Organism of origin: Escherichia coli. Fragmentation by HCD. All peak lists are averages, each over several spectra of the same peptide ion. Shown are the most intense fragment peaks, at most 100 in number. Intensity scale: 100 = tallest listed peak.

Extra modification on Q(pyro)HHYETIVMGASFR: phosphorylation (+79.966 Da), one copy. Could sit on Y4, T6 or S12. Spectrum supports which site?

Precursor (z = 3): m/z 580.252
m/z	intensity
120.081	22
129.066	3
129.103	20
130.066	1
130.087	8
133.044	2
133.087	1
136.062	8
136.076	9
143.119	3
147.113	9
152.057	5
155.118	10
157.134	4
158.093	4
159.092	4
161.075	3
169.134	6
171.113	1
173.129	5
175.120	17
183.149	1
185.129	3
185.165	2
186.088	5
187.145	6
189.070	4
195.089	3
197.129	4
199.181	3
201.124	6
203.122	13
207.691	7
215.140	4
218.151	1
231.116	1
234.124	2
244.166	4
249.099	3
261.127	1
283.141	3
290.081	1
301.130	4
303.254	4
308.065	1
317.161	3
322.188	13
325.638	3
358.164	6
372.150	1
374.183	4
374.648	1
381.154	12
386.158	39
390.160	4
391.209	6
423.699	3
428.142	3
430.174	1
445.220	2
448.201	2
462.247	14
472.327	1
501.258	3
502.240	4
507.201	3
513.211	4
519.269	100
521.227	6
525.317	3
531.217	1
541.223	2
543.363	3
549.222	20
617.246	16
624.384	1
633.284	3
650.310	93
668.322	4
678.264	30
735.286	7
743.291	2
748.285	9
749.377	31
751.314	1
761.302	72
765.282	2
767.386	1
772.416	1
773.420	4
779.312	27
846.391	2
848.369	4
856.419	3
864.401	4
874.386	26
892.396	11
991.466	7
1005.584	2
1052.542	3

Site: S12. Peptide: Q(pyro)HHYETIVMGAS(ph)FR. S12, not T6, is consistent with y5 at 617.246, b6 at 779.312 and b7 at 892.396. S12 accounts for b4 at 549.222, b5 at 678.264 and b6 at 779.312, which Y4 cannot do.

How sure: 99%
Labelled peaks:
mz,ion
175.120,y1 +R
322.188,y2 +F
617.246,y5 +GAS(ph)
748.285,y6 +M
374.648,y6++
249.099,b2 +Q(pyro)H
386.158,b3 +H
549.222,b4 +Y
678.264,b5 +E
779.312,b6 +T
390.160,b6++
892.396,b7 +I
991.466,b8 +V
158.093,y1-NH3
391.209,y3-H3PO4
462.247,y4-H3PO4
519.269,y5-H3PO4
650.310,y6-H3PO4
749.377,y7-H3PO4
761.302,b6-H2O
381.154,b6-H2O++
874.386,b7-H2O
358.164,a3
521.227,a4
751.314,a6
864.401,a7
129.066,int(GA)
161.075,int(MG-CO)
187.145,int(TI-CO)
189.070,int(MG)
197.129,int(TI-H2O)
203.122,int(VM-CO)
215.140,int(TI)
231.116,int(VM)
301.130,int(HY)
430.174,int(HYE)
531.217,int(HYET)
120.081,imm(F)
136.076,imm(Y)